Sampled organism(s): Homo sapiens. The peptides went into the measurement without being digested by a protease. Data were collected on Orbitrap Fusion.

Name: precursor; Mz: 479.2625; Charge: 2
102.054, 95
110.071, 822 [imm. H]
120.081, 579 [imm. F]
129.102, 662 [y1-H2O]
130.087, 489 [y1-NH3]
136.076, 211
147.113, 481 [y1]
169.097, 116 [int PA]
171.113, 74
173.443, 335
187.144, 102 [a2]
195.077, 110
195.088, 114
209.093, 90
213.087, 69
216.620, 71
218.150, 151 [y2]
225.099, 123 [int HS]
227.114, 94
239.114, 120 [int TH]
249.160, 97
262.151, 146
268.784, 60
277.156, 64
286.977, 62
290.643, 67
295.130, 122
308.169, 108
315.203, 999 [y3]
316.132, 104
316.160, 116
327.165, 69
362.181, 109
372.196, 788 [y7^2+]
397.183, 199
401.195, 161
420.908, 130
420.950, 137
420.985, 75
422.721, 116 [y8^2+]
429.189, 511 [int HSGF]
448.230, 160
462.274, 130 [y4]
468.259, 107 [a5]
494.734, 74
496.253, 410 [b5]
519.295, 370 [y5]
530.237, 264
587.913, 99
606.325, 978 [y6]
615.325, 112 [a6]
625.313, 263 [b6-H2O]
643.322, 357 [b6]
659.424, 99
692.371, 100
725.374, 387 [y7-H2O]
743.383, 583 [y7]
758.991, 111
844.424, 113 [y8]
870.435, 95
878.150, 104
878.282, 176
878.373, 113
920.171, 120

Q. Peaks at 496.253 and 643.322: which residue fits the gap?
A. Observed difference: 147.069. Matching residue: phenylalanine (F). Residue mass: 147.068.

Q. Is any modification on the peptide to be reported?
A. No modification to report.

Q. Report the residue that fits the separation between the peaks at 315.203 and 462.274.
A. The gap comes to 147.071. The residue that fits is phenylalanine (F), residue mass 147.068.

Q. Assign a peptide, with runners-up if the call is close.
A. LTHSGFPAK
Est. probability: 99%

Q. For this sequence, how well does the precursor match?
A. We calculate m/z 479.2613, so the error is +2.6 ppm.

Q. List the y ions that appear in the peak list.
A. y1, y2, y3, y4, y5, y6, y7 and y8.

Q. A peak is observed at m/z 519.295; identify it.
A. You are looking at y5 at m/z 519.295, which corresponds to the last 5 residues (GFPAK), charge 1+.

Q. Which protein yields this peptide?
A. Trafficking protein particle complex subunit 5 (TRAPPC5, Q8IUR0), residues 151 to 159.